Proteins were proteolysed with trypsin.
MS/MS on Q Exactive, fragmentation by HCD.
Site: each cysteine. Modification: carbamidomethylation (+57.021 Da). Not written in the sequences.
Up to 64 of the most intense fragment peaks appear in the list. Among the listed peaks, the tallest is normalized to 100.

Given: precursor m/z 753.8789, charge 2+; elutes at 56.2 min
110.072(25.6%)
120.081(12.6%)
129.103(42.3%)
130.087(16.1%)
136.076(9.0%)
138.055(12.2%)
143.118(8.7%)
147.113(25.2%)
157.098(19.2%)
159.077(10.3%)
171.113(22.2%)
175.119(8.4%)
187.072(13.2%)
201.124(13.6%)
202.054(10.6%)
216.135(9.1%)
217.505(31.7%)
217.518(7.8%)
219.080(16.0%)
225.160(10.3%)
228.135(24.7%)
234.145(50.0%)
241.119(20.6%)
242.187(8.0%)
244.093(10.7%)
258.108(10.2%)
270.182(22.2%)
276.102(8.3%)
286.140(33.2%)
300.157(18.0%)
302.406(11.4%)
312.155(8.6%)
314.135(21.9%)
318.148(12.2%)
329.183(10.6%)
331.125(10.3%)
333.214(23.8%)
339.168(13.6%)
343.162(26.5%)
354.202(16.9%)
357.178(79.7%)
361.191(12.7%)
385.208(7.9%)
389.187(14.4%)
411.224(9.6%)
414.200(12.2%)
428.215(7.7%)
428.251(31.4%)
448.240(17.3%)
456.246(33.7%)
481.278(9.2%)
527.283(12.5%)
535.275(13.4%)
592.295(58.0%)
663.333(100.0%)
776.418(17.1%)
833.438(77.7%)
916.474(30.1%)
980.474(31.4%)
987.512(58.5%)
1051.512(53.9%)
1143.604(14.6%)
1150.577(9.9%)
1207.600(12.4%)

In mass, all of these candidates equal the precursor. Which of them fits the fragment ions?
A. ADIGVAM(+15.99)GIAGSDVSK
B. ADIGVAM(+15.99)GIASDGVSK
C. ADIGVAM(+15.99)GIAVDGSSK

Candidate A, ADIGVAM(+15.99)GIAGSDVSK.

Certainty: near certain
Marked peaks: 147.113 is y1, 234.145 is y2, 333.214 is y3, 448.240 is y4, 535.275 is y5, 592.295 is y6, 663.333 is y7, 776.418 is y8, 833.438 is y9, 980.474 is y10, 1051.512 is y11, 1150.577 is y12, 1207.600 is y13, 187.072 is b2, 300.157 is b3, 357.178 is b4, 456.246 is b5, 527.283 is b6, 129.103 is y1-H2O, 130.087 is y1-NH3, 216.135 is y2-H2O, 916.474 is y10-CH4SO, 987.512 is y11-CH4SO, 1143.604 is y13-CH4SO, 339.168 is b4-H2O, 159.077 is a2, 329.183 is a4, 428.251 is a5, 143.118 is internal IG-CO, 157.098 is internal GV, 171.113 is internal IG, 219.080 is internal AM(+15.99), 228.135 is internal GVA, 270.182 is internal IGV, 276.102 is internal AM(+15.99)G, 286.140 is internal DIG, 318.148 is internal VAM(+15.99), 331.125 is internal AGSD, 385.208 is internal DIGV, 389.187 is internal AM(+15.99)GI